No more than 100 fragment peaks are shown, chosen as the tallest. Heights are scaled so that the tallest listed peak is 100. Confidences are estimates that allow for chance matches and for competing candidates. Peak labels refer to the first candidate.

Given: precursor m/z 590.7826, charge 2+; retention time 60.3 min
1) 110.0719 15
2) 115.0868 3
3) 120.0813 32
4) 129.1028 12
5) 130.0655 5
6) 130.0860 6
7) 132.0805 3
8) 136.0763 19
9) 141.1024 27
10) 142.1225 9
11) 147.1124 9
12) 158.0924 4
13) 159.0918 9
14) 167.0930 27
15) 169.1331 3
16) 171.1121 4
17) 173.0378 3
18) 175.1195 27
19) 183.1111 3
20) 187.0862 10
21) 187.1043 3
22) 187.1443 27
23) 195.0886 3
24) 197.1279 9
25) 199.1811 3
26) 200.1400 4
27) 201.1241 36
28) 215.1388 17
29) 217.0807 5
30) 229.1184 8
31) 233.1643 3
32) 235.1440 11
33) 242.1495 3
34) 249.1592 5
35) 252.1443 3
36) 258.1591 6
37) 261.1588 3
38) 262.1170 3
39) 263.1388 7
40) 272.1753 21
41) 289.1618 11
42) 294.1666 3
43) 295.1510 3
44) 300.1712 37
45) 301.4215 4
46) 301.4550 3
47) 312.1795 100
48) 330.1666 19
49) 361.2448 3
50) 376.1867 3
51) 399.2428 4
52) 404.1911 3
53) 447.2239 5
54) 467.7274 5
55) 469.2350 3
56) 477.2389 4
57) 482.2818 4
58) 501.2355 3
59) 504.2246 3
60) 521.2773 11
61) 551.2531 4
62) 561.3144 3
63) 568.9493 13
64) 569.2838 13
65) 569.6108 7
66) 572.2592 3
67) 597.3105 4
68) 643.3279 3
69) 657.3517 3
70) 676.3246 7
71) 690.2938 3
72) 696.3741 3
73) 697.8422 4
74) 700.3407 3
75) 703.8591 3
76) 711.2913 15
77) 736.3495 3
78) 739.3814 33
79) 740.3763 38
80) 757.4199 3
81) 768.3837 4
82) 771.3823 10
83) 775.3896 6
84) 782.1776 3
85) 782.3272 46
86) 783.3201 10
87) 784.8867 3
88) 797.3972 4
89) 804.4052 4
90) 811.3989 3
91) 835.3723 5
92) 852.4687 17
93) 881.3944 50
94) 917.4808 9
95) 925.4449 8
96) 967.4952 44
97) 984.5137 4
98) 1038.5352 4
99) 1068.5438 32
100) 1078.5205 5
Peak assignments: imm. F (120.0813); y1-NH3 (158.0924); imm. W (159.0918); y1 (175.1195); a2 (272.1753); y3 (289.1618); b2 (300.1712); b3 (399.2428); y4 (404.1911); y5 (551.2531); y6 (711.2913); y7 (782.3272); y8 (881.3944)
Putative peptide: LWVAC[Carbamidomethyl]FN[Deamidated]GGR
Probability: 99%
PTMs: carbamidomethylation on C5 and deamidation on N7
Error: +1.0 ppm
Intensity explained: 24%
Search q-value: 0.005
Source protein: Regucalcin (rgn, Q6TLF6)
Location: 210-219
Protein's organism: Danio rerio
Observed mass: 1179.551 Da

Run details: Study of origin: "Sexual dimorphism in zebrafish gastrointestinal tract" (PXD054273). Species of origin: Danio rerio. Experimental condition: material: gastrointestinal tract. Digestion protease: trypsin. Tandem mass spectra were obtained on Q Exactive HF by means of HCD fragmentation.